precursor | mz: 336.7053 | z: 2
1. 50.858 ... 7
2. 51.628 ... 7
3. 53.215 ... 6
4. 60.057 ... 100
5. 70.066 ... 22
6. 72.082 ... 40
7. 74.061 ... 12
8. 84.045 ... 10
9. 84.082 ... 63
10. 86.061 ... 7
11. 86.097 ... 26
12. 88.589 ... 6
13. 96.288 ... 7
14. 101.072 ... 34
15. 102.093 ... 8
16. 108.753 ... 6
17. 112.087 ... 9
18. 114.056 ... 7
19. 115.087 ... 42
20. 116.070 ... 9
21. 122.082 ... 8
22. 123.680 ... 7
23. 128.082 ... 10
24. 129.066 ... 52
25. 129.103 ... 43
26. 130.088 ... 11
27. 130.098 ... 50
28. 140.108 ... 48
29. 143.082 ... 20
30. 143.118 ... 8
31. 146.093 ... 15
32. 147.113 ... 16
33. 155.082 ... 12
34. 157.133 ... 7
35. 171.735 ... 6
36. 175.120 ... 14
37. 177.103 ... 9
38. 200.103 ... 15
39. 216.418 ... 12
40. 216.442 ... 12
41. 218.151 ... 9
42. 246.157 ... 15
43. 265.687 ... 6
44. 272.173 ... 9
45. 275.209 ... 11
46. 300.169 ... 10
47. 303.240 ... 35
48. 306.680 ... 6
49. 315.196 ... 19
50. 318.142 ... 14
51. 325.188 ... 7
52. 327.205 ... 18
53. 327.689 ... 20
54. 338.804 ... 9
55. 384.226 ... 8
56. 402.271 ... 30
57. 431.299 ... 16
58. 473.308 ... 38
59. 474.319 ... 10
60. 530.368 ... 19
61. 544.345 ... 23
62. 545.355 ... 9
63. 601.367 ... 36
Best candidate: AGAAK(+56.03)AK
Assignment confidence: high, 90%
PTMs: propionylation on K5; Precursor error: -0.9 ppm; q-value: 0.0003
Fragment matches: 147.113 y1, 218.151 y2, 402.271 y3, 473.308 y4, 544.345 y5, 601.367 y6, 129.066 b2, 200.103 b3, 129.103 y1-18, 130.088 y1-17, 101.072 a2, 327.205 internal AAK(+56.03), 384.226 internal GAAK(+56.03), 84.082 imm K-17

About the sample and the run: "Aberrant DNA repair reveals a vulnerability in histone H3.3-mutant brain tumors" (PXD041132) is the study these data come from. Sampled organism(s): Homo sapiens. Sample conditions: strain: U2OS; material: cells (histone gel bands from total extract). Cleaved with trypsin. The peptide ions were fragmented by HCD; the mass spectrometer was Q Exactive HF.